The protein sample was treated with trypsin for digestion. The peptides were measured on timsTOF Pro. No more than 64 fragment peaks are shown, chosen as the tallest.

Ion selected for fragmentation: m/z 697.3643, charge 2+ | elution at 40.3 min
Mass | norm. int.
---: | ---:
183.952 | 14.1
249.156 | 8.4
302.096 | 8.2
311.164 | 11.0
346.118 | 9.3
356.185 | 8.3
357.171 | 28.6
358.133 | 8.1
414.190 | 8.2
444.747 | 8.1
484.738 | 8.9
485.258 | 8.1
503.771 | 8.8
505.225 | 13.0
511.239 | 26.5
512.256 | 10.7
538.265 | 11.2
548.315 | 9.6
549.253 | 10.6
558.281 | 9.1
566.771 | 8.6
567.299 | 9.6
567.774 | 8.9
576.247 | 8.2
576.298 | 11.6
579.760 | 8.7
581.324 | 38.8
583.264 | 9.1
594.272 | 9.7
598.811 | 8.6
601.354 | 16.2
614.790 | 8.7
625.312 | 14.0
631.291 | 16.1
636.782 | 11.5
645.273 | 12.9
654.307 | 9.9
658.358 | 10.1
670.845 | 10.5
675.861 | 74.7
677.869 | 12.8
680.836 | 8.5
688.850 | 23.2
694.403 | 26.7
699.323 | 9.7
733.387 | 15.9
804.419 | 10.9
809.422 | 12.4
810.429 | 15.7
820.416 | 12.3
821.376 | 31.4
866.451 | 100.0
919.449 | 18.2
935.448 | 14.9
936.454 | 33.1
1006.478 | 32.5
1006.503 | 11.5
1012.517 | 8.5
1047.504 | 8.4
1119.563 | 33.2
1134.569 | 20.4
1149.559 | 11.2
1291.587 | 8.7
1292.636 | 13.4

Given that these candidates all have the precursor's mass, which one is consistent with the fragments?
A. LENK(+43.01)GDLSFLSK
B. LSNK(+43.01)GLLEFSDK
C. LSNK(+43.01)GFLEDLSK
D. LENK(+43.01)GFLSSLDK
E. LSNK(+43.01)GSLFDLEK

The answer is A.

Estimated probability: 90%
Peak labels:
| m/z | ion |
|---|---|
| 866.45 | y8 |
| 581.32 | y5 |
| 357.17 | b3 |
| 694.40 | y6 |
| 511.24 | b4-NH3 |
| 688.85 | precursor-NH3++ |
| 1134.57 | y10-NH3 |
| 809.42 | y7 |
| 576.30 | y10++ |
| 567.30 | y10-H2O++ |
| 1047.50 | b9 |